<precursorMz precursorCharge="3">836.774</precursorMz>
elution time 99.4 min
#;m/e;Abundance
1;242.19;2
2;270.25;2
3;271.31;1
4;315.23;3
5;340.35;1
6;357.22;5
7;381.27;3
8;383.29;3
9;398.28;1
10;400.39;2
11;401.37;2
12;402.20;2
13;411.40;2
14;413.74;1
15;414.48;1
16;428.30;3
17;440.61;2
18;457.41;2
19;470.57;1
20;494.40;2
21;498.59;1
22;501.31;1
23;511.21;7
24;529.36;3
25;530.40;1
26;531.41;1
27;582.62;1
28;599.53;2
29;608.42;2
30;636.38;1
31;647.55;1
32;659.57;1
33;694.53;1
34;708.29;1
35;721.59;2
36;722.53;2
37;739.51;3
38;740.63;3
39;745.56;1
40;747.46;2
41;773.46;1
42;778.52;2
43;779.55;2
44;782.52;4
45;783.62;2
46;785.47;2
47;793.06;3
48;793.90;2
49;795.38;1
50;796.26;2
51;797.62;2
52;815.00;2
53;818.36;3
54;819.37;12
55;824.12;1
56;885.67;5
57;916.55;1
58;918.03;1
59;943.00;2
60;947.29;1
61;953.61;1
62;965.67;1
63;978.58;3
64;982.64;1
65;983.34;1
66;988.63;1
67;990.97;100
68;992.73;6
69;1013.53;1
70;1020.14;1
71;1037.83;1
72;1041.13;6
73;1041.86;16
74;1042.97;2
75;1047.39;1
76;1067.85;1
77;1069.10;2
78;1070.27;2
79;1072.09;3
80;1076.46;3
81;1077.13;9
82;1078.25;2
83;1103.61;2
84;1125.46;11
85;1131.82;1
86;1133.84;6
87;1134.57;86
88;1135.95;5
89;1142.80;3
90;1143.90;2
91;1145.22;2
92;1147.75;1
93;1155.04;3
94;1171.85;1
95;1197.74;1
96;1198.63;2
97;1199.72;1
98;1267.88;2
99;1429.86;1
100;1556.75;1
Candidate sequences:
- LQDATPLTLGQEVGGFVAQLDHAK (confidence 90%)
Formula: C111H178N30O36
Monoisotopic mass: 2507.3020 Da
Explained intensity: 53%
Bond coverage: 8 of 23
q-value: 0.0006
Protein match: Fumarate hydratase class II (fumC, P95331)
Residues: 191-214
Protein's organism: Myxococcus xanthus
Precursor neutral mass: 2507.300 Da
Residues whose order the peaks leave open: L1-Q2, P6-L7, T8-L9, G10-V13, G14-V17, A18-K24
Fragment ions:
242.19 b2
357.22 b3
428.30 b4
529.36 b5
530.40 b5+i
739.51 b7
778.52 y15²⁺
782.52 y7
783.62 y7+i
885.67 y17²⁺
990.97 y19²⁺
1041.13 y20²⁺
1134.57 y22²⁺
1142.80 y11
1143.90 y11+i

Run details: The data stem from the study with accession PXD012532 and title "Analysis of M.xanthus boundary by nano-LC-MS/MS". The sample originates from Myxococcus xanthus DK 1622. Experimental condition: strain: DK1622; material: colony cells from interaction zone; medium: CTT agar (1.5%); pairing: wild type with wild type (non-boundary); genotype: wild type. The peptides come from proteins digested with trypsin. Instrument and fragmentation method: LTQ Orbitrap Velos, CID. Fragments were measured at unit resolution, so match them within 0.5 m/z.